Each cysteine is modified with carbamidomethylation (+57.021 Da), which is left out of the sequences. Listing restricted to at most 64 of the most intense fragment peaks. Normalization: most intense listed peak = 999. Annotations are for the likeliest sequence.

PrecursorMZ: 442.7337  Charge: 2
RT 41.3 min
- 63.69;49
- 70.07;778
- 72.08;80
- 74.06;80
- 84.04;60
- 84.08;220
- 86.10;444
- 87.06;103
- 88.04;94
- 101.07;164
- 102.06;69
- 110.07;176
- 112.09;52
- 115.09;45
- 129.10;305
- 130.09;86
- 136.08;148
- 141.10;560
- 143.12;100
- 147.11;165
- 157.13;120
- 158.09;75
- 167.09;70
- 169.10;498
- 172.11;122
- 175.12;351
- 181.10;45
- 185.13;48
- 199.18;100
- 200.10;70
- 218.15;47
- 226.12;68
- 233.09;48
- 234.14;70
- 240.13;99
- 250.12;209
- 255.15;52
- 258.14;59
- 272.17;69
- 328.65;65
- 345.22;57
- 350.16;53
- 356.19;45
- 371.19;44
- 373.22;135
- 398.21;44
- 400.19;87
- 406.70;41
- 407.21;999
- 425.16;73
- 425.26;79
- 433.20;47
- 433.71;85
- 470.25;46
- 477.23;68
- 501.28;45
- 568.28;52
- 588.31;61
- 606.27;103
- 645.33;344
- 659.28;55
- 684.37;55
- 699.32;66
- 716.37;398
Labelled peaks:
y1 +R	175.12
y3 +PT	373.22
y4 +Q	501.28
y5 +S	588.31
y6 +G	645.33
y7 +A	716.37
y8^2 +P	407.21
b2 +AP	169.10
b3 +A	240.13
y1-NH3	158.09
y3-NH3	356.19
y8-H2O^2	398.21
a2	141.10
QP internal	226.12
P immonium	70.07
T immonium	74.06
Q-NH3 immonium	84.04
Q immonium	101.07
R-NH3 immonium	112.09
Candidate: APAGSQPTR
Confidence: high, 99%
Modifications: none | Share of listed intensity explained: 53% | Bonds covered: 7 of 8 | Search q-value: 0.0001

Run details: Sample details: organism: Synechococcus; treatment: cyanophage infection. Protease for the digest: trypsin. Instrument: Q Exactive; fragmentation: HCD.